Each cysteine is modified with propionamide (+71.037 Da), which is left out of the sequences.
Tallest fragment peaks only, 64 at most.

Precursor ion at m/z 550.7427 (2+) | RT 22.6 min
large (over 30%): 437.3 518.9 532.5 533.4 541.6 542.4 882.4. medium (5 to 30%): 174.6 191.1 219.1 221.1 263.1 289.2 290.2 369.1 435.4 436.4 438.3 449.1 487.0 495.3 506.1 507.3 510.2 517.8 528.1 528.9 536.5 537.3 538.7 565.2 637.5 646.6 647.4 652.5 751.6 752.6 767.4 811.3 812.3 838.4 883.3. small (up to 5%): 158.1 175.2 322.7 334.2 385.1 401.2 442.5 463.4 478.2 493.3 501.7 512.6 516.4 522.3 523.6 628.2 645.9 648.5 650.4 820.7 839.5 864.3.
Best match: M[+15.9949]DSNTVFDR, very likely
Modified residues: oxidation on M1
Chemical formula: C44H69N13O18S
Explained intensity: 30%
Bond coverage: 7 of 8
Protein: UPF0297 protein CPZ25_008945 (CPZ25_008945, A0A4P9C7K7)
Protein positions: 1-9
Organism: Eubacterium maltosivorans
Stretches of unproven order: M1-D2
Identified fragments: 175.2 y1+ +R; 290.2 y2+ +D; 437.3 y3+ +F; 536.5 y4+ +V; 637.5 y5+ +T; 751.6 y6+ +N; 838.4 y7+ +S; 263.1 b2+ +M[+15.9949]D; 565.2 b5+ +SNT; 647.4 b6-NH3+; 541.6 prec-H2O++; 438.3 y3+ iso1; 648.5 b6-NH3+ iso1; 752.6 y6+ iso1; 839.5 y7+ iso1

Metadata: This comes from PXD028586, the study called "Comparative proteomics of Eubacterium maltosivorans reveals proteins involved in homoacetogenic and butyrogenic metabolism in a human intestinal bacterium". Biological source: Eubacterium maltosivorans. Conditions of this sample: material: cells; time: late exponential phase. The sample was digested using trypsin. Instrument and fragmentation method: LTQ Orbitrap, CID. Fragments were measured at unit resolution, so match them within 0.5 m/z.